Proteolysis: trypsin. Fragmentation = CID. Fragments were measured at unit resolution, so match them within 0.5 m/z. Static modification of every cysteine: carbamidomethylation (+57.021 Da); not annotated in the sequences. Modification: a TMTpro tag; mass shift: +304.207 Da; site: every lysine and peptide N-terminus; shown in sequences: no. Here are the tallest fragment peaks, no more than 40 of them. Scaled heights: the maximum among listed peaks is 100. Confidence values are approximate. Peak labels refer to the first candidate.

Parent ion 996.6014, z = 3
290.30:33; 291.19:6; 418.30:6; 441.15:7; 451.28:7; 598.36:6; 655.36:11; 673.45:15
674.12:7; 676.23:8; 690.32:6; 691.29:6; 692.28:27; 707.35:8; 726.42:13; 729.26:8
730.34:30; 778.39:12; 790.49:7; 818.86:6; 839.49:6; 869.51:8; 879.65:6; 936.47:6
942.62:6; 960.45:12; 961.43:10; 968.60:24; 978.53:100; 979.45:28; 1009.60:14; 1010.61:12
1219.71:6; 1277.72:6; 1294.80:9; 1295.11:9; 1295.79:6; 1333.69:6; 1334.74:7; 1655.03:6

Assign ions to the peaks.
[(418.30, "b1"), (451.28, "y1"), (598.36, "y2"), (655.36, "y3"), (673.45, "b4"), (726.42, "y4"), (778.39, "b14++"), (790.49, "y13++"), (839.49, "y5"), (869.51, "b6"), (960.45, "y17++"), (1009.60, "y7"), (1219.71, "y9"), (1294.80, "b11"), (1333.69, "y11"), (1655.03, "b15")]

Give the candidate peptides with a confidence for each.
LAALPVAGALIGGM(ox)VGGPIGLLAGFK - near certain

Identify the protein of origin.
Syntaxin-17 (STX17, P56962), residues 229 to 254.